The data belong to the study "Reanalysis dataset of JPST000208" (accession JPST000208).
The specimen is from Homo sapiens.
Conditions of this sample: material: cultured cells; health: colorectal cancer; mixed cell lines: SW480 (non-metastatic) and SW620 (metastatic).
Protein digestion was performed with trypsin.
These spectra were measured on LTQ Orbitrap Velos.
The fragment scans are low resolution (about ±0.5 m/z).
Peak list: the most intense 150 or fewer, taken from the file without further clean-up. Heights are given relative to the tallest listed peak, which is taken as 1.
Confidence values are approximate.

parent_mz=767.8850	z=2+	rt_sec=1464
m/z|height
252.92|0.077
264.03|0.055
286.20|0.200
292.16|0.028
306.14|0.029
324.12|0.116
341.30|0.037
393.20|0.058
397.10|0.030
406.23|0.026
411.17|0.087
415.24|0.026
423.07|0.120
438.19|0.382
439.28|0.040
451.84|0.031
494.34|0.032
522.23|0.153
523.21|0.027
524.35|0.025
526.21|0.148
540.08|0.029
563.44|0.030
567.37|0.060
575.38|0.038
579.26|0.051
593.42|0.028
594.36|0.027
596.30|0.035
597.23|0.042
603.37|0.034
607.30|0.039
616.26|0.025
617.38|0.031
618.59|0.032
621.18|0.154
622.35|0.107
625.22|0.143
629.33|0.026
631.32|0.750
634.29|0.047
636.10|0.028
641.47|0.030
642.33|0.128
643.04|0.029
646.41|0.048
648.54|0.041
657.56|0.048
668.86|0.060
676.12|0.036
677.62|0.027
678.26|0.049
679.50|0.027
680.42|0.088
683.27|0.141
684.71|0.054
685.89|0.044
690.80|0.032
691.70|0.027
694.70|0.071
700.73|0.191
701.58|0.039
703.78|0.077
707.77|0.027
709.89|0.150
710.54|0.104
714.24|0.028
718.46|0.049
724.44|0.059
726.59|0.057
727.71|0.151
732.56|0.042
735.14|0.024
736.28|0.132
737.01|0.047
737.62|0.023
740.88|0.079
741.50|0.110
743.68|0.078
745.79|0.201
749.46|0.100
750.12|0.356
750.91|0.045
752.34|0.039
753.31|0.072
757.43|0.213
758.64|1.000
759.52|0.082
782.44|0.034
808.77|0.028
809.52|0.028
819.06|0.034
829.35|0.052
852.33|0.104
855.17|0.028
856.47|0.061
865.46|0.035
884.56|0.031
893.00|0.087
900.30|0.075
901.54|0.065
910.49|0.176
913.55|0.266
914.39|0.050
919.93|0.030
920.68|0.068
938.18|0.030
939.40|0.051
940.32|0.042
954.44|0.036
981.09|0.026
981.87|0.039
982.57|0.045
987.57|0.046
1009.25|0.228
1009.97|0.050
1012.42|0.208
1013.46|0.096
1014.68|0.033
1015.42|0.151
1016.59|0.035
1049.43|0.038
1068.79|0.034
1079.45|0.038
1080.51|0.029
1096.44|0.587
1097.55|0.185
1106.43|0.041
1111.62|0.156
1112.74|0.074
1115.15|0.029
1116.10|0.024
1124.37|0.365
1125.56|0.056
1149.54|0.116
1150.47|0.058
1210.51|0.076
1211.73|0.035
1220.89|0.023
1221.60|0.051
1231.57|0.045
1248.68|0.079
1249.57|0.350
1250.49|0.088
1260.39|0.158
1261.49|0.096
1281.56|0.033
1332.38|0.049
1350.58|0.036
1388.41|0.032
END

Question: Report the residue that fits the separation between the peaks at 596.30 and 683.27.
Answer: The residue mass of serine (S) is 87.03, which matches the gap of 86.97.

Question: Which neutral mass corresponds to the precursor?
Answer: 1533.755 Da, found by subtracting 1.00728 from the m/z and multiplying the difference by 2.

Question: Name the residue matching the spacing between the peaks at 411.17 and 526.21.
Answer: gap=115.04; residue=aspartate (D); residue mass=115.03

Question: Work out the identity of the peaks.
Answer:
  438.19 y3+
  596.30 y5+
  683.27 y6+
  782.44 y7+
  910.49 y8+
  1124.37 y10+
  631.32 y11++
  411.17 b3+
  526.21 b4+
  625.22 b5+
  753.31 b6+
  852.33 b7+
  939.40 b8+
  1260.39 b11+
  393.20 b3-H2O+
  607.30 b5-H2O+
  736.28 b6-NH3+
  1079.45 b10-H2O+
  597.23 a5+
  1009.25 b9-NH3+ or y9+
  758.64 precursor-H2O++
  439.28 y3+ isotope
  1125.56 y10+ isotope

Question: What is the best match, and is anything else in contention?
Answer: SWHDVQVSSAYKK
Posterior probability: 90%

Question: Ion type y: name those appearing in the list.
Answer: y3, y5, y6, y7, y8, y10 and y11.

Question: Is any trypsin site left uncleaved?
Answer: Number missed: 1, directly after K12.

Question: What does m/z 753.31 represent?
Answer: That peak, m/z 753.31, is b6+: the first 6 residues (SWHDVQ), charge 1+.

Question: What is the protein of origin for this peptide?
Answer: Isoform 2 of Tumor protein D54 (TPD52L2, O43399-2), residues 96 to 108; the same sequence is also encoded elsewhere (other genes: 3).